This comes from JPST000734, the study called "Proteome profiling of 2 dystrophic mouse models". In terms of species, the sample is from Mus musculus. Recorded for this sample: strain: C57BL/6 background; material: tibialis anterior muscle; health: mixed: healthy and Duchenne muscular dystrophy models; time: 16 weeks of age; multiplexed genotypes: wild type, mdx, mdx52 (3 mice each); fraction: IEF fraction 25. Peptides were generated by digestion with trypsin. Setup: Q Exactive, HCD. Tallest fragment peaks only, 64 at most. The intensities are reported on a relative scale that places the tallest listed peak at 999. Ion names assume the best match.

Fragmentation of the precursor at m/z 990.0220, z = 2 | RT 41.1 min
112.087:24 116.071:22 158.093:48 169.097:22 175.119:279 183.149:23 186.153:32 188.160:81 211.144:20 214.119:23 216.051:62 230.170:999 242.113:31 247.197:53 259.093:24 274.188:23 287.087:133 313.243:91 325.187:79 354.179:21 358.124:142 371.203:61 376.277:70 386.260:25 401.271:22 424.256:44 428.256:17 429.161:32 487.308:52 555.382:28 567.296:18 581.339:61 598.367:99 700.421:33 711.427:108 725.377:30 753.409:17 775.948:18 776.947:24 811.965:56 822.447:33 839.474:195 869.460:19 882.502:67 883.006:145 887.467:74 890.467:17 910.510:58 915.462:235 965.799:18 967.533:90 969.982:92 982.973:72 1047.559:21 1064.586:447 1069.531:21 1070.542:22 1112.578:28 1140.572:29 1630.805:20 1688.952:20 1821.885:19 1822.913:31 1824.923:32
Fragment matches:
| m/z | ion |
|---|---|
| 112.087 | imm. R-NH3 |
| 158.093 | y1-NH3+ |
| 175.119 | y1+ |
| 214.119 | AAA internal |
| 230.170 | intact tag |
| 242.113 | PGS internal |
| 274.188 | y2+ |
| 325.187 | PLN internal |
| 371.203 | y3-NH3+ |
| 424.256 | PLNV internal |
| 581.339 | y5-NH3+ |
| 598.367 | y5+ |
| 822.447 | y8-NH3+ |
| 839.474 | y8+ |
| 887.467 | a6+ |
| 910.510 | y9+ |
| 915.462 | b6+ |
| 967.533 | y10+ |
| 1047.559 | y11-NH3+ |
| 1064.586 | y11+ |
| 1069.531 | b8+ |
| 1070.542 | b8+ isotope |
| 1112.578 | a9+ |
| 1140.572 | b9+ |
Peptide: (+229.16)-DAAAEK(+100.02)PGAPGSPLNVR
Probability correct: 0.40
Also possible: none close